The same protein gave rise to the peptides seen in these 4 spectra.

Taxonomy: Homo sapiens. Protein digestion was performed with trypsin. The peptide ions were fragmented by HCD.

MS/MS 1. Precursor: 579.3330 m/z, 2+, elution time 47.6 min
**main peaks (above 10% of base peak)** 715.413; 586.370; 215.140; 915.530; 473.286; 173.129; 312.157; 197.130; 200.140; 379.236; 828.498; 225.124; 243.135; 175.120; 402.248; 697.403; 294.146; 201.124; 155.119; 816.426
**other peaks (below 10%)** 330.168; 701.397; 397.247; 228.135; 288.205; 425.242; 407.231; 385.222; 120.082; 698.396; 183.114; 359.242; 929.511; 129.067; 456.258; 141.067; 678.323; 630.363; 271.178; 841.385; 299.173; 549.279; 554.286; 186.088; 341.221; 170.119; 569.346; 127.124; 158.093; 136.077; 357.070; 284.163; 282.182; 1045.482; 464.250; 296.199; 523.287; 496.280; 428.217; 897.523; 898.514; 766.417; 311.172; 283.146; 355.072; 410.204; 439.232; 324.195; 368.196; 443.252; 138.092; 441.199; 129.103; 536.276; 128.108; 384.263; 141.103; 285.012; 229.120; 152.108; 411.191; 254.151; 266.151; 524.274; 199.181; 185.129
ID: ELSIELANIR (99%)
Peaks accounted for: y1-17 (158.093), int. LS-28 (173.129), y1 (175.120), int. LS-18 (183.114), int. LA (185.129), int. AN (186.088), int. NI-28 (200.140), int. LS (201.124), a2 (215.140), b2-18 (225.124), int. NI (228.135), b2 (243.135), y2-17 (271.178), y2 (288.205), int. LAN (299.173), b3-18 (312.157), b3 (330.168), y3-17 (385.222), y3 (402.248), b4-18 (425.242), int. ELAN (428.217), b4 (443.252), y4-17 (456.258), y4 (473.286), b5-18 (554.286), y5-17 (569.346), y5 (586.370), y6-18 (697.403), y6 (715.413), y7 (828.498), y8-18 (897.523), y8 (915.530)

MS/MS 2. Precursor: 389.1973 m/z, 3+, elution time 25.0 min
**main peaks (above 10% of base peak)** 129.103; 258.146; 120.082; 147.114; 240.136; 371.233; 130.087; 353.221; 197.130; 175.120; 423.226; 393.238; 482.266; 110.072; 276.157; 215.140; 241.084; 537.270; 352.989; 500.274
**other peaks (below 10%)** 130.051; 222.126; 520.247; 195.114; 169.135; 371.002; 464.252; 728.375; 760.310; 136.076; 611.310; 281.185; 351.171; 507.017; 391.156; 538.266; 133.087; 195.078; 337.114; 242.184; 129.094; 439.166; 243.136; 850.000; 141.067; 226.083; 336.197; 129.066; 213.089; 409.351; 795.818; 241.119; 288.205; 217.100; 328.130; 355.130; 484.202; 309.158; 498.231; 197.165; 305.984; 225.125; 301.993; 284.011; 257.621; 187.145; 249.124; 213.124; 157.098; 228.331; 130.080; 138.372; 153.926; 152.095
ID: KELEENFEK (99%)
Peaks accounted for: Imm-F (120.082), y1-18 (129.103), y1-17 (130.087), y1 (147.114), int. EL-28 (215.140), int. EL-18 (225.125), b2-18 (240.136), b2-17 (241.119), int. EL (243.136), b2 (258.146), y2 (276.157), b3-18 (353.221), b3 (371.233), y3 (423.226), b4-18 (482.266), b4 (500.274), y4-17 (520.247), y4 (537.270), b5-18 (611.310)

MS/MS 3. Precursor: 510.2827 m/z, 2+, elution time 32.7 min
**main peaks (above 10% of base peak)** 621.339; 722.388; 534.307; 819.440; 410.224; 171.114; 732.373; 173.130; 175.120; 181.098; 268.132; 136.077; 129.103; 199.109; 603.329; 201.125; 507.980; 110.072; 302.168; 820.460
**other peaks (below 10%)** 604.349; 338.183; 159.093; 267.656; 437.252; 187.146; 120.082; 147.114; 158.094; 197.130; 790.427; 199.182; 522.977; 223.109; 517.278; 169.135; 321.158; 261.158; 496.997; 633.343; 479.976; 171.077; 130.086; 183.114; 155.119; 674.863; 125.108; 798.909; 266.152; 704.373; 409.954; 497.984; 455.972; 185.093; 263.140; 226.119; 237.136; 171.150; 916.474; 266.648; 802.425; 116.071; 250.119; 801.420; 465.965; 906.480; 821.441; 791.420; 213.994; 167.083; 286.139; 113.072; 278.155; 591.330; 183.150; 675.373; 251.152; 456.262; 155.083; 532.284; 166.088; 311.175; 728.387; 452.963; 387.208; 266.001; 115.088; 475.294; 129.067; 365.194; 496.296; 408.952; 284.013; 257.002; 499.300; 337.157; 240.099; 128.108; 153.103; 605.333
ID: LSPTSPVYR (99%)
Peaks accounted for: Imm-Y (136.077), y1-17 (158.094), int. SP-18 (167.083), int. PV-28 (169.135), int. PT-28 (171.114), a2 (173.130), y1 (175.120), int. PT-18 (181.098), b2-18 (183.114), int. SP (185.093), int. PV (197.130), int. PT (199.109), b2 (201.125), int. VY (263.140), y4^2+ (267.656), int. SPT-18 (268.132), int. SPT (286.139), y5-18^2+ (302.168), y5^2+ (311.175), y2-17 (321.158), y2 (338.183), y7^2+ (410.224), y3 (437.252), y4-17 (517.278), y4 (534.307), y5-18 (603.329), y5 (621.339), y6-18 (704.373), y6 (722.388), y7-18 (801.420), y7-17 (802.425), y7 (819.440), y8 (906.480)

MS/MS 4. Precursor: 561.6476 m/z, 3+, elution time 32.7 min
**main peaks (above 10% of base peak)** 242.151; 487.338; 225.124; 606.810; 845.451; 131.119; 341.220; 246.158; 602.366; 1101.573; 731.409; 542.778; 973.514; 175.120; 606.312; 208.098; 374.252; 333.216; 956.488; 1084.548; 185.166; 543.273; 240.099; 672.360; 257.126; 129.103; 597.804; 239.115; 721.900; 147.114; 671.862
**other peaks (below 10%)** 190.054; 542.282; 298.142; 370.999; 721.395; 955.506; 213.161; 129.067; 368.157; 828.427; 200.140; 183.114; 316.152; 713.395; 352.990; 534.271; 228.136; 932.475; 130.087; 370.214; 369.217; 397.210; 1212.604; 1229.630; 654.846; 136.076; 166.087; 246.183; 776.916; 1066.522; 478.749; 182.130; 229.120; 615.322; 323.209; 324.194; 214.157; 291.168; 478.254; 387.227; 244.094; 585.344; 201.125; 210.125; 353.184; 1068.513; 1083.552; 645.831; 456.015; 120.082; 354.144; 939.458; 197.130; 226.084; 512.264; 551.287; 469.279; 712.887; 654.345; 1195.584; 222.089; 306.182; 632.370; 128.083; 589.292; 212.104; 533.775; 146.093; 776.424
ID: IQVLQQQNEDLKAR (99%)
Peaks accounted for: y1 (175.120), int. VL-28 (185.166), int. KA (200.140), int. DL-28 (201.125), int. VL (213.161), a2 (214.157), b2-17 (225.124), int. NE-18 (226.084), int. QV (228.136), int. DL (229.120), b2 (242.151), int. NE (244.094), y2 (246.158), int. QQ (257.126), b3-18 (323.209), b3-17 (324.194), b3 (341.220), y3 (374.252), int. QVLQ (469.279), y8-18^2+ (478.254), y8-17^2+ (478.749), y4 (487.338), y9-18^2+ (542.282), y9-17^2+ (542.778), y9^2+ (551.287), y5-17 (585.344), y5 (602.366), y10-18^2+ (606.312), y10-17^2+ (606.810), y10^2+ (615.322), y11^2+ (671.862), y11^2+ isotope (672.360), y12-17^2+ (712.887), y6-18 (713.395), y12^2+ (721.395), y12^2+ isotope (721.900), y6 (731.409), y13-18^2+ (776.424), y13-17^2+ (776.916), y7-17 (828.427), y7 (845.451), y8-18 (955.506), y8-17 (956.488), y8 (973.514), y9-18 (1083.552), y9-17 (1084.548), y9 (1101.573), y10-17 (1212.604), y10 (1229.630)

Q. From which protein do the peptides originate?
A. Microtubule-associated tumor suppressor candidate 2 (MTUS2, Q5JR59).

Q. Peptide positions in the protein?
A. ELSIELANIR (1049-1058), KELEENFEK (1179-1187), IQVLQQQNEDLKAR (1277-1290), LSPTSPVYR (1344-1352).

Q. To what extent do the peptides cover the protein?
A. Residue count: 42 covered of 1369 total (3%).